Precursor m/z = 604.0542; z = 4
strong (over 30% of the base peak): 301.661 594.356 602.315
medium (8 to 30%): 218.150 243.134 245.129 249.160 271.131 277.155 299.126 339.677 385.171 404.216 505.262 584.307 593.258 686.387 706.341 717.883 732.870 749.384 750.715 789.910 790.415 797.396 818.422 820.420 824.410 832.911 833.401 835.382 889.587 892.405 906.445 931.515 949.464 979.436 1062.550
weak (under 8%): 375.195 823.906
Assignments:
- 218.150: y(2)
- 404.216: y(4)
- 505.262: y(5)
- 602.315: y(6)
- 301.661: y(6)++
- 749.384: y(7)
- 375.195: y(7)++
- 820.420: y(8)
- 949.464: y(9)
- 1062.550: y(10)
- 717.883: y(13)++
- 789.910: y(15)++
- 750.715: y(21)+++
- 593.258: b(5)
- 706.341: b(6)
- 835.382: b(7)
- 892.405: b(8)
- 979.436: b(9)
- 732.870: b(13)++
- 797.396: b(14)++
- 832.911: b(15)++
- 906.445: b(16)++
- 584.307: y(6)-H2O
- 823.906: b(15)-H2O++
- 243.134: int. EI
- 245.129: int. PF
- 385.171: int. PTGE
- 686.387: int. PFKLEA
- 790.415: y(15)++ isotope
- 824.410: b(15)-H2O++ isotope
Peptide candidates:
#1 YGDKEIEGSPFKLEAFPTGEAK | confident
Elemental formula: C110H165N25O36
Calculated mass: 2412.1849 Da
Cleavages seen: 14 of 21

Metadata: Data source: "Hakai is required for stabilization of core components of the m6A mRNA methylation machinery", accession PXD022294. This sample is of Drosophila melanogaster origin. The sample: strain: S2R+; material: cells; genotype: control knockdown (lacZ dsRNA). The peptides result from digestion with trypsin. The instrument was Q Exactive Plus, and the fragmentation method was HCD.